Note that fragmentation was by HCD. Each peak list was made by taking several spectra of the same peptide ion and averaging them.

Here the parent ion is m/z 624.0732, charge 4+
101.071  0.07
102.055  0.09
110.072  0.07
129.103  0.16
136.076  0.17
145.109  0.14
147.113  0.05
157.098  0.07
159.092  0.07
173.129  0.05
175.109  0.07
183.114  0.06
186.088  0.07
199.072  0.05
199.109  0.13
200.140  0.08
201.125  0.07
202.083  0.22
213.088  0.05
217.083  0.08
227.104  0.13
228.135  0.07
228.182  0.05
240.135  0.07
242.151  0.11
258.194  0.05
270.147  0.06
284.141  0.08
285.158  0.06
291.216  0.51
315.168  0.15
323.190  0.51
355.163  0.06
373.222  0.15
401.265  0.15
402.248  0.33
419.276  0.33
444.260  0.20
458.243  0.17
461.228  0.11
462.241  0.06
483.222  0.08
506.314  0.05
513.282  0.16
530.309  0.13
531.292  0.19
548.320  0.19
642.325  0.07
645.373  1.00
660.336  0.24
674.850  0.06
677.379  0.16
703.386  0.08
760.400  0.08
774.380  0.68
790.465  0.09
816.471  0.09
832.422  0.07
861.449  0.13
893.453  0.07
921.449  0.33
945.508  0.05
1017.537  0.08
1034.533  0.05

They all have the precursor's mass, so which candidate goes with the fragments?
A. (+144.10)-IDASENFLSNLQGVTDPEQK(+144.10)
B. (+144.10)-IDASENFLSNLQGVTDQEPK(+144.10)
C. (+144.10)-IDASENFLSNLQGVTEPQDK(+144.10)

A
b and y ions matched: 16 for A, 14 for B and 12 for C.

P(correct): 0.99
Annotated peaks:
291.216: y1 +K(+144.10)
419.276: y2 +Q
548.320: y3 +E
645.373: y4 +P
323.190: y4 2+
760.400: y5 +D
861.449: y6 +T
1017.537: y8 +GV
258.194: b1 +(+144.10)-I
373.222: b2 +D
444.260: b3 +A
531.292: b4 +S
660.336: b5 +E
774.380: b6 +N
921.449: b7 +F
1034.533: b8 +L
401.265: y2-H2O
402.248: y2-NH3
530.309: y3-H2O
513.282: b4-H2O
642.325: b5-H2O
893.453: a7
129.103: internal GV-CO
157.098: internal GV
173.129: internal LS-CO
183.114: internal LS-H2O
186.088: internal QG
199.072: internal SE-H2O
199.109: internal PE-CO
200.140: internal NL-CO
201.125: internal LS
202.083: internal SN
213.088: internal DP
217.083: internal SE
227.104: internal PE
228.135: internal NL
242.151: internal LQ
285.158: internal QGV
315.168: internal LSN
355.163: internal PEQ
462.241: internal NFLS
101.071: Imm-Q
102.055: Imm-E
145.109: cleaved tag